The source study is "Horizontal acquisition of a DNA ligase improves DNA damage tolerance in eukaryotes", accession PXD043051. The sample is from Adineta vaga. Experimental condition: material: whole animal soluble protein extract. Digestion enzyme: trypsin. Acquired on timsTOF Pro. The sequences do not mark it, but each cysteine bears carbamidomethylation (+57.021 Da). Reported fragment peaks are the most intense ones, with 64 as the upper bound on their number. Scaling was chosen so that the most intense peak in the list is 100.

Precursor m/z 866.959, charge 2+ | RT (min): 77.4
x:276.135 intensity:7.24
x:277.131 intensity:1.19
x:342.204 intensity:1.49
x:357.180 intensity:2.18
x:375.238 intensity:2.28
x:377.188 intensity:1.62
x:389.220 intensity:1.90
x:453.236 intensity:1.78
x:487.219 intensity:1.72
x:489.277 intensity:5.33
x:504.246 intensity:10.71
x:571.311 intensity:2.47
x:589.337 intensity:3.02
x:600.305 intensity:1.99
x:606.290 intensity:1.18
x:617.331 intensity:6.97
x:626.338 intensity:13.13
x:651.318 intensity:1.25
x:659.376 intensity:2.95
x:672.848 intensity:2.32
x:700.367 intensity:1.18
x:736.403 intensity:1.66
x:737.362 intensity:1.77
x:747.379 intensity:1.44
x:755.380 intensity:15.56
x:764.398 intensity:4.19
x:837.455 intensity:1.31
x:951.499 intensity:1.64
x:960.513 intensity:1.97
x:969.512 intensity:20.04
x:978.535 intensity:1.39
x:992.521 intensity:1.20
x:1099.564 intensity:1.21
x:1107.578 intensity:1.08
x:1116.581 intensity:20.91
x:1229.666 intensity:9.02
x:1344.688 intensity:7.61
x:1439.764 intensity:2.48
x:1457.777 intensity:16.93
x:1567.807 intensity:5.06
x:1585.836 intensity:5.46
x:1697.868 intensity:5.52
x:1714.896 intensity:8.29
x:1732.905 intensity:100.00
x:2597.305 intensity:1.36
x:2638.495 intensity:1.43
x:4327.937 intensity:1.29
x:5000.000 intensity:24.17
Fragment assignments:
- 375.238: y3
- 489.277: y4
- 626.338: y5
- 755.380: y6
- 969.512: y8
- 1116.581: y9
- 1229.666: y10
- 1344.688: y11
- 672.848: y11^2
- 1457.777: y12
- 1585.836: y13
- 276.135: b2
- 389.220: b3
- 504.246: b4
- 617.331: b5
- 764.398: b6
- 978.535: b8
- 1107.578: b9
- 951.499: y8-18
- 1099.564: y9-17
- 1439.764: y12-18
- 487.219: b4-17
- 600.305: b5-17
- 747.379: b6-17
- 960.513: b8-18
- 589.337: a5
- 736.403: a6
- 1732.905: parent
- 342.204: int. LDI
- 357.180: int. QLD
First choice: FQLDIFTLEHNSLR
Assignment confidence: secure
PTMs: none | Elemental formula: C79H121N21O23 | Monoisotopic mass: 1731.8944 Da | Bond coverage: 10 of 13 | Measured neutral mass: 1731.903 Da | Order not shown by the fragments: T7-L8, S12-R14